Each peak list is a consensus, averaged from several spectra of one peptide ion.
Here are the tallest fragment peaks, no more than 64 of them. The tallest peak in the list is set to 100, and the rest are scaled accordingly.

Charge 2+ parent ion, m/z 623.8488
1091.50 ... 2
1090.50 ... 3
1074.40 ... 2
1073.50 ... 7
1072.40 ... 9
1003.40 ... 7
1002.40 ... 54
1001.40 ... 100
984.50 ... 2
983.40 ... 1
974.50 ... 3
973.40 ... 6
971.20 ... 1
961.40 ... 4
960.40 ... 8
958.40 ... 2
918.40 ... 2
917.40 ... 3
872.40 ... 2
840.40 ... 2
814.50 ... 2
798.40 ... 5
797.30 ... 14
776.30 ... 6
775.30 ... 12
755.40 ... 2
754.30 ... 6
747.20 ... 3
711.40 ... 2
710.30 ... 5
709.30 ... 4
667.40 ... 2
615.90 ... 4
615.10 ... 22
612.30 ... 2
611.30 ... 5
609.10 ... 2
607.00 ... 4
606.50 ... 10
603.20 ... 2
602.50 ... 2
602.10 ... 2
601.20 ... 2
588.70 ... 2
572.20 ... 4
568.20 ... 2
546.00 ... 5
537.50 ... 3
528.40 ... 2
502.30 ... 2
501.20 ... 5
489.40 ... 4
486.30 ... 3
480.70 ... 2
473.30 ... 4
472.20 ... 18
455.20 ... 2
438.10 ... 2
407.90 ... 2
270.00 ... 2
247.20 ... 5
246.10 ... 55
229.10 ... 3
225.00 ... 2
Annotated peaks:
mz,ion
229.10,y2-NH3+
246.10,y2+
455.20,y4-NH3+
472.20,y4+
473.30,y4+ isotope
611.30,y5-NH3+
612.30,y5-NH3+ isotope
709.30,y6-H2O+
710.30,y6-NH3+
711.40,y6-NH3+ isotope
775.30,b7+
776.30,b7+ isotope
797.30,y7-NH3+
798.40,y7-NH3+ isotope
814.50,y7+
872.40,b8+
960.40,y8-NH3+
961.40,y8-NH3+ isotope
973.40,a9+
1001.40,b9+
1002.40,b9+ isotope
1072.40,b10+
1090.50,y9+
1091.50,y9+ isotope
Proposed sequence: GVLYSVRPEAR (0.99)
PTMs: none; Formula: C55H91N17O16; Share of listed intensity explained: 70%; Source protein: Transcription termination/antitermination protein NusA (nusA, P0AFF6); Stretches of unproven order: G1-V2, L3-Y4, S5-R7

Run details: The sample was taken from Escherichia coli. Spectra were acquired by CID fragmentation. Low-resolution MS/MS; allow 0.5 m/z on fragment masses.